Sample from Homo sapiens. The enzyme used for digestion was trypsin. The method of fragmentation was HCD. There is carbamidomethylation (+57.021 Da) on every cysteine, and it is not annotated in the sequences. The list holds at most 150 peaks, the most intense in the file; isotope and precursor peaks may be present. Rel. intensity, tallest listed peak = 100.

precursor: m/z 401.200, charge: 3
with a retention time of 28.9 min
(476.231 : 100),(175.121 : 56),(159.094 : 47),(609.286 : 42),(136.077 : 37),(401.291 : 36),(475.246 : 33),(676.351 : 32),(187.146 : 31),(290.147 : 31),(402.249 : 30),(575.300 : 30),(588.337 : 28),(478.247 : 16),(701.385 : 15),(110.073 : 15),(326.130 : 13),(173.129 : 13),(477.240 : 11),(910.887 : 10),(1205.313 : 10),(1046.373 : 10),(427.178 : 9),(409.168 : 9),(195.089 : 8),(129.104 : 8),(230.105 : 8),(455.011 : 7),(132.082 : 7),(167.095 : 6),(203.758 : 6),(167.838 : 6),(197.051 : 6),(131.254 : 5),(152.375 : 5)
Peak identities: y1 at 175.121 | y2 at 290.147 | y3 at 476.231 | y4 at 575.300 | y5 at 676.351 | b3 at 326.130 | b4 at 427.178 | y3-NH3++ at 230.105 | b4-H2O at 409.168 | b6-H2O at 609.286 | int(GH-CO) at 167.095 | int(GH) at 195.089 | immonium H at 110.073 | immonium W at 159.094
Top candidate: MGHTVTVWN(deam)R
Match confidence: secure
Mods: deamidation on N9
Intensity explained: 55%
Cleavages seen: 7 of 9
Organism: Homo sapiens
Precursor neutral mass: 1200.578 Da